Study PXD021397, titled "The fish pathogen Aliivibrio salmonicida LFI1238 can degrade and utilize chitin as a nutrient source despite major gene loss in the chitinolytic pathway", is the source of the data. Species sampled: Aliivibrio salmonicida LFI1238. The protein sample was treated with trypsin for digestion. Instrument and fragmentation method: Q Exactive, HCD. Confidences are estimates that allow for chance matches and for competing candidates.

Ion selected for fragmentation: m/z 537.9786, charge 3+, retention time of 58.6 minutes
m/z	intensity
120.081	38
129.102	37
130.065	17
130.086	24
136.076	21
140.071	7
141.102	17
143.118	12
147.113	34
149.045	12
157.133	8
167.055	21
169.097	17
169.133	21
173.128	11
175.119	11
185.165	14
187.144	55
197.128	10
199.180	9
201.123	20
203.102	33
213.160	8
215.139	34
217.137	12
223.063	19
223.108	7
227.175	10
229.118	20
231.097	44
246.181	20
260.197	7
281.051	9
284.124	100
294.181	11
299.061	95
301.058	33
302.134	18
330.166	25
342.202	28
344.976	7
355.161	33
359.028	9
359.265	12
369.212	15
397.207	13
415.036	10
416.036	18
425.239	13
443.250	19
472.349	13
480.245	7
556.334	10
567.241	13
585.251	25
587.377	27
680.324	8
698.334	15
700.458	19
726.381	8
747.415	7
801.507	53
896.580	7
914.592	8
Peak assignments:
m/z 147.11: y1+ +K
m/z 246.18: y2+ +V
m/z 359.27: y3+ +L
m/z 472.35: y4+ +L
m/z 587.38: y5+ +D
m/z 700.46: y6+ +I
m/z 801.51: y7+ +T
m/z 914.59: y8+ +L
m/z 231.10: b2+ +TE
m/z 302.13: b3+ +A
m/z 585.25: b6+ +PAD
m/z 698.33: b7+ +I
m/z 129.10: y1-H2O+
m/z 130.09: y1-NH3+
m/z 896.58: y8-H2O+
m/z 284.12: b3-H2O+
m/z 567.24: b6-H2O+
m/z 680.32: b7-H2O+
m/z 203.10: a2+
m/z 330.17: internal TID
m/z 342.20: internal DIL
m/z 355.16: internal APAD
m/z 397.21: internal PADI
m/z 443.25: internal DILT
Matches: {"TEAPADILTIDLLVK": "99%"}
Mods: none | Formula: C73H126N16O24 | Error: +0.5 ppm | Share of listed intensity explained: 48% | Cleavages seen: 11 of 14 | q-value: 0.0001 | From protein: Acetyltransferase (VSAL_I0608, B6ENF2) | Position in protein: 5-19 | Stretches of unproven order: T1-E2, P4-D6